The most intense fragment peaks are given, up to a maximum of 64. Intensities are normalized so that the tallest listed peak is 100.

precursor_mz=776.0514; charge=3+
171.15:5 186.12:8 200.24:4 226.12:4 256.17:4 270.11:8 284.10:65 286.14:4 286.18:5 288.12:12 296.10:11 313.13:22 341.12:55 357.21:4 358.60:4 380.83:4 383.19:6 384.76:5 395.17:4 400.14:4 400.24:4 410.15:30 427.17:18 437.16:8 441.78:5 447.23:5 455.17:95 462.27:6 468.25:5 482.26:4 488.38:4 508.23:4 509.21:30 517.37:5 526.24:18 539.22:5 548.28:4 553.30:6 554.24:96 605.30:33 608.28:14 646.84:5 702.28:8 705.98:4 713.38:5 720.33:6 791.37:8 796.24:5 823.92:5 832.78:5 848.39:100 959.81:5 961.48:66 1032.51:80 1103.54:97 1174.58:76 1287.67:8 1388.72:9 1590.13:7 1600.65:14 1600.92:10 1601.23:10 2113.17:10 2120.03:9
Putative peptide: WN[Ammonia-loss]GNVVVGETLAAALGADGTHYK
Match confidence: 0.40
Other possibilities: WNGN[Ammonia-loss]VVVGETLAAALGADGTHYK [0.35]
The fragments leave the site open.
Assignments, assuming the first: y3+ 447.23; y4+ 548.28; y5+ 605.30; y6+ 720.33; y7+ 791.37; y8+ 848.39; y9+ 961.48; y10+ 1032.51; y11+ 1103.54; y12+ 1174.58; y13+ 1287.67; y14+ 1388.72; b2+ 284.10; b3+ 341.12; b4+ 455.17; b5+ 554.24; b4-H2O+ 437.16; a3+ 313.13; a4+ 427.17; a5+ 526.24; int. VVG 256.17; int. GET-H2O 270.11; int. VGE 286.14; int. TLA 286.18; int. GET 288.12; int. TLAA 357.21

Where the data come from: The sample originates from Schistosoma mansoni. Sample details: material: esophageal fragment; time: adult, 45 days after mouse infection. Proteins were proteolysed with trypsin.